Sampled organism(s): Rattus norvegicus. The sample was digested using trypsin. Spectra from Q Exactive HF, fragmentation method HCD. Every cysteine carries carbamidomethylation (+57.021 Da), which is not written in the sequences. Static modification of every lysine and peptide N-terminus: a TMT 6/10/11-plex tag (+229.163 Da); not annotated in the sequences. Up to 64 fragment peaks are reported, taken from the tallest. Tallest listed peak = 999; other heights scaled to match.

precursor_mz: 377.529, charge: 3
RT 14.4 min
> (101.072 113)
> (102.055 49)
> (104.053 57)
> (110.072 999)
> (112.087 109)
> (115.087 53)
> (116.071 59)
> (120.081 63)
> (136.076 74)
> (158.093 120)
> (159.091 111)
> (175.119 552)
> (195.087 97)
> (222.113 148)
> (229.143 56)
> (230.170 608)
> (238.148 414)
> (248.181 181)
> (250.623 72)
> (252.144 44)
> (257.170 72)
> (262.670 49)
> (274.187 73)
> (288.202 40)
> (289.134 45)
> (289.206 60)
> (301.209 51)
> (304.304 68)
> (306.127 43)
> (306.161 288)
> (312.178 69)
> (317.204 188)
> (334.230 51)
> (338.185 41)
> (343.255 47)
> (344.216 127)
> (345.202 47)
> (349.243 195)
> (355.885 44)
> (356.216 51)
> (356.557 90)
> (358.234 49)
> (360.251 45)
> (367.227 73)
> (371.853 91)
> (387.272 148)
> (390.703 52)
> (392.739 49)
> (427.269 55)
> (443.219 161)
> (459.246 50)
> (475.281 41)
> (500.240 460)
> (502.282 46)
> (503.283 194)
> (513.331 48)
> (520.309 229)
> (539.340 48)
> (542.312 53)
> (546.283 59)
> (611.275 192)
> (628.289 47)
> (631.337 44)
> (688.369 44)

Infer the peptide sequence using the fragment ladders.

The precursor ion (m/z 377.529, charge 3+) has a neutral mass of 1129.565 Da.

y ladder from the C-terminus, baseline water + proton = 19.018:
y1 175.119: +156.101 = R
y2 306.161: +131.042 = M
y3 443.219: +137.058 = H
y4 500.240: +57.021 = G
y5 628.289: +128.049 = Q
The gap from the last y ion to the whole peptide (MH+) is 502.28, which corresponds to possibly C(+57.02) + L/I, or S + W, after taking off the terminal +229.16 (order not shown)

b series, N-terminal end first, starting from the mass of a proton (1.007):
b1 317.204: +316.197 = S with the terminal +229.16
b2 503.283: +186.079 = W
b3 631.337: +128.054 = Q
b4 688.369: +57.032 = G
Difference between MH+ less water and the last b ion: 424.19 = unidentified residues

Assigned peptide SWQGHMR, theoretical mass 1129.565 Da.

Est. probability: 99%
Identified fragments: imm. H at 110.072 | intact tag at 230.170 | y1 at 175.119 | y4 at 500.240 | y2 at 306.161 | b2 at 503.283 | y5-NH3 at 611.275 | b1 at 317.204 | y3 at 443.219 | y3++ at 222.113 | y1-NH3 at 158.093 | imm. Q at 101.072 | imm. W at 159.091 | imm. R-NH3 at 112.087 | GH internal at 195.087 | precursor-NH3+++ at 371.853 | y4++ at 250.623 | a1 at 289.206 | imm. M at 104.053 | y5 at 628.289 | y2-NH3 at 289.134 | b3 at 631.337 | b4 at 688.369 | a2 at 475.281